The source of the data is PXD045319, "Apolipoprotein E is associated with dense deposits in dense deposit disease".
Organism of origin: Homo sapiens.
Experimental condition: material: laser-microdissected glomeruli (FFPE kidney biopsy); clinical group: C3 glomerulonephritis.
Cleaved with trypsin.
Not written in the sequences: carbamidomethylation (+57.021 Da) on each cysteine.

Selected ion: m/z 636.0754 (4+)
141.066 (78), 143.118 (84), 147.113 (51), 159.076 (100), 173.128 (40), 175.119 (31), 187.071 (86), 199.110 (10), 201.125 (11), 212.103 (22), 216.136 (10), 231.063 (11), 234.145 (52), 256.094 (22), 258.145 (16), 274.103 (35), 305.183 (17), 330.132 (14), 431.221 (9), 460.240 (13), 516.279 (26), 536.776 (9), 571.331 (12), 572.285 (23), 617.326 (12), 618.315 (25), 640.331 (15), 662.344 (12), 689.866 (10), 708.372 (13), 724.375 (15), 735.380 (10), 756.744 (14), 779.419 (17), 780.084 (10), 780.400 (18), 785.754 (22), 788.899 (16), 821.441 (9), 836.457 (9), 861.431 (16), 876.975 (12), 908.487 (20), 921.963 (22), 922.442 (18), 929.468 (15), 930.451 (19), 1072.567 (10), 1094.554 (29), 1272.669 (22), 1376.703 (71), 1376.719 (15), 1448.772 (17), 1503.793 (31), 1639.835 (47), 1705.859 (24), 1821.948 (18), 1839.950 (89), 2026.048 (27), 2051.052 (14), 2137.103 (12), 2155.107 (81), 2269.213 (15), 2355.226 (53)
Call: GESLGIK[Methyl]HEEAPGHRPTTNPNASK [80%]
Observed mass: 2540.272 Da
What each peak is: 159.08 = a_2 | 187.07 = b_2 | 2155.11 = y_20 | 1376.70 = y_13 | 2355.23 = y_22 | 234.15 = y_2 | 147.11 = y_1 | 173.13 = int(SL-CO) | 274.10 = b_3 | 1094.55 = b_10 | 2026.05 = b_19 | 516.28 = y_5 | 1705.86 = y_16 | 256.09 = b_3-H2O | 921.96 = y_17++ | 785.75 = y_22+++ | 212.10 = int(NP) | 305.18 = y_3 | 788.90 = y_15++ | 258.15 = int(SLG) | 724.38 = y_14++ | 929.47 = y_9 | 640.33 = y_12++ | 330.13 = int(EEA) | 756.74 = y_21+++ | 708.37 = b_20+++ | 2137.10 = y_20-H2O | 662.34 = y_18+++ | 201.13 = int(SL) | 216.14 = y_2-H2O | 199.11 = int(PT) | 836.46 = b_8